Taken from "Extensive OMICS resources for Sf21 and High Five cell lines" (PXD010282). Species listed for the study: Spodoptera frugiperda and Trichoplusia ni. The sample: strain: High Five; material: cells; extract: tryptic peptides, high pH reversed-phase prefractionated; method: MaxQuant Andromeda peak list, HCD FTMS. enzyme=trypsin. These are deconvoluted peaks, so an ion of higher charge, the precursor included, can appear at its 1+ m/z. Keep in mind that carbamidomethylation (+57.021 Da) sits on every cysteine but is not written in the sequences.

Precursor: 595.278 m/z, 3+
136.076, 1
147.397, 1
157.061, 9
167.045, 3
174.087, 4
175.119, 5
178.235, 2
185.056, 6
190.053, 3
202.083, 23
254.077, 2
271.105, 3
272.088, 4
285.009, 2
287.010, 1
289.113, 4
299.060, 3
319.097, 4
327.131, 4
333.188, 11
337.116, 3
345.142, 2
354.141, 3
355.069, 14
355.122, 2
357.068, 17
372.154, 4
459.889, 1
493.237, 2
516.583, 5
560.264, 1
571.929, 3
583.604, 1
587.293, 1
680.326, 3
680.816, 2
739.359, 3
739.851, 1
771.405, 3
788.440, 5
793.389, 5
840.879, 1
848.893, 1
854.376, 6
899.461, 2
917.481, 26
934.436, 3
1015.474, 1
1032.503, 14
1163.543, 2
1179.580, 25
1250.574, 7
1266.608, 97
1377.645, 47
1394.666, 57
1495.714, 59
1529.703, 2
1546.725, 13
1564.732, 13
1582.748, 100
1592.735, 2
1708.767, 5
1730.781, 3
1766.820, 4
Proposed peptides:
#1 SNSTQSFDEALRDASR - 0.99
Molecular formula: C71H114N24O30
Monoisotopic mass: 1782.8133 Da
Share of listed intensity explained: 77%
Cleavages seen: 11 of 15
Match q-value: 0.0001
Order not fixed by the main ion series: A10-D13, A14-S15
Identified fragments:
a2 174.087
y1 175.119
b2-17 185.056
b2 202.083
b3-18 271.105
b3-17 272.088
b3 289.113
y3 333.188
b4-18 372.154
y5-17 587.293
y13-18^2+ 739.359
y13-17^2+ 739.851
y7-17 771.405
y7 788.440
y15^2+ 848.893
y8 917.481
y9-17 1015.474
y9 1032.503
y10 1179.580
y11 1266.608
y12-17 1377.645
y12 1394.666
y13 1495.714
y14-18 1564.732
y14 1582.748